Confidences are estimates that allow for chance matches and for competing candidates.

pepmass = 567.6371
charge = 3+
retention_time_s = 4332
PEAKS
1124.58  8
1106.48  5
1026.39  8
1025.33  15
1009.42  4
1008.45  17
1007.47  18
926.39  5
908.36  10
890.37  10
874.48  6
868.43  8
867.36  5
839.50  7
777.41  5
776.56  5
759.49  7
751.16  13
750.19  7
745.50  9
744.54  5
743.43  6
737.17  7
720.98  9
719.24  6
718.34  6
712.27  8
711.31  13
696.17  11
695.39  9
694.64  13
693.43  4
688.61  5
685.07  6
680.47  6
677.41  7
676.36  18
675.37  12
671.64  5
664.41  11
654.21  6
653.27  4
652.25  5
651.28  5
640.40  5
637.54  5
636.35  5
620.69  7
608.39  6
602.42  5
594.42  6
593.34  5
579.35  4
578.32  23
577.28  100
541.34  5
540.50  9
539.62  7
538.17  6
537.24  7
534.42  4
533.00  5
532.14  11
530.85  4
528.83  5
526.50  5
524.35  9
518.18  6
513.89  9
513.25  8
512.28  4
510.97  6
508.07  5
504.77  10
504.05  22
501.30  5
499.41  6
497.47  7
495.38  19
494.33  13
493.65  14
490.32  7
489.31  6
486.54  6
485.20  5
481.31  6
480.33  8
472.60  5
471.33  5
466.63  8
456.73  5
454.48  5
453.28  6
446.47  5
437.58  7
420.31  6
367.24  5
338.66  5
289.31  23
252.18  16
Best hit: EVLASHDSSVVPLDAR[+6.0201]
Match confidence: 99%
Modified residues: a heavy SILAC label on R16; Elemental formula: C66[13C]6H119N21O26; Calculated mass: 1699.8836 Da; Precursor mass error: +3.4 ppm; Backbone bonds with an ion: 6 of 15; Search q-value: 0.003; Protein match: Conserved oligomeric Golgi complex subunit 6 (COG6, Q9Y2V7); Residues: 451-466; Precursor neutral mass: 1699.889 Da; Residues whose order the peaks leave open: E1-S9, A15-R16
Identified fragments: 252.18 (y2); 289.31 (y5++); 367.24 (y3); 480.33 (y4); 577.28 (y5); 578.32 (y5 13C); 676.36 (y6); 677.41 (y6 13C); 908.36 (b9-H2O); 926.39 (b9); 1007.47 (b10-H2O); 1025.33 (b10); 1026.39 (b10 13C); 1124.58 (b11)

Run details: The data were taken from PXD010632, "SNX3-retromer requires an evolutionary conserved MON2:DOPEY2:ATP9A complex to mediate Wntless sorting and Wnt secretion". The origin of the sample is Homo sapiens. SILAC-labelled (light/medium/heavy) RPE-1 cells lysed in NP40 buffer; GFP nanotrap immunoisolation; pooled beads eluted in LDS buffer; SDS-PAGE separation; LC-MS/MS on LTQ Orbitrap Velos. Sample details: strain: RPE-1; material: cell lysate; extract: GFP nanotrap immunoprecipitation; silac channels: GFP (light), GFP-SNX3 (medium), GFP-SNX12 (heavy). Protein digestion was performed with trypsin. Instrument: LTQ Orbitrap Velos; fragmentation: CID. Fragments were measured at unit resolution, so match them within 0.5 m/z.